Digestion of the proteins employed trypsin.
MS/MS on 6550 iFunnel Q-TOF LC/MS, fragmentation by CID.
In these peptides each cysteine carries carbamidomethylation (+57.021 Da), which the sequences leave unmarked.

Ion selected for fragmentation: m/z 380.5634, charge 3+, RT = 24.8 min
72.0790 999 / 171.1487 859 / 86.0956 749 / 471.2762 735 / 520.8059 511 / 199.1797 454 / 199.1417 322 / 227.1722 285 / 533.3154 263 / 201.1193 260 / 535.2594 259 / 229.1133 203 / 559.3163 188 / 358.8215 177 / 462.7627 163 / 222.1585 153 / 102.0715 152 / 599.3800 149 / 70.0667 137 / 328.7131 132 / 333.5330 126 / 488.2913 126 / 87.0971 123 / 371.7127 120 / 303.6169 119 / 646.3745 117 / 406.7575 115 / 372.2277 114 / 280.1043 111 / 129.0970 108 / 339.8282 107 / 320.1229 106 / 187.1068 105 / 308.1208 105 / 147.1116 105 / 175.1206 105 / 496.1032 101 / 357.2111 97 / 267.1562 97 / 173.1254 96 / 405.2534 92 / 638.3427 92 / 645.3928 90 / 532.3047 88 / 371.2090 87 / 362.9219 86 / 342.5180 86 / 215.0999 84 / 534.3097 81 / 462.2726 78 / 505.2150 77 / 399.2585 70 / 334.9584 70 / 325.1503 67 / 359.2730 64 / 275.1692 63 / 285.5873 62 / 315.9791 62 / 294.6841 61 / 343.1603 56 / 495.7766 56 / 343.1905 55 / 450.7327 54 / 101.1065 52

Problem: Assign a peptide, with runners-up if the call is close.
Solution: VVEVNPINKK
Reliability: 0.95

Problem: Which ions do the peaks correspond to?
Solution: 70.0667 = P immonium | 72.0790 = V immonium | 86.0956 = L/I immonium | 101.1065 = K immonium | 147.1116 = y1 | 171.1487 = a2 | 199.1417 = b2 | 325.1503 = int. EVN-H2O | 343.1603 = int. EVN | 357.2111 = y6^2+ | 372.2277 = y3-NH3 | 406.7575 = y7^2+ | 462.2726 = y8-H2O^2+ | 462.7627 = y8-NH3^2+ | 471.2762 = y8^2+ | 488.2913 = b9-H2O^2+ | 520.8059 = y9^2+ | 599.3800 = y5 | 638.3427 = b6

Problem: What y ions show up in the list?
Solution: y1, y5, y6, y7, y8 and y9.

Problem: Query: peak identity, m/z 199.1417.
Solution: The m/z 199.1417 peak is b2, meaning the first 2 residues (VV), charge 1+.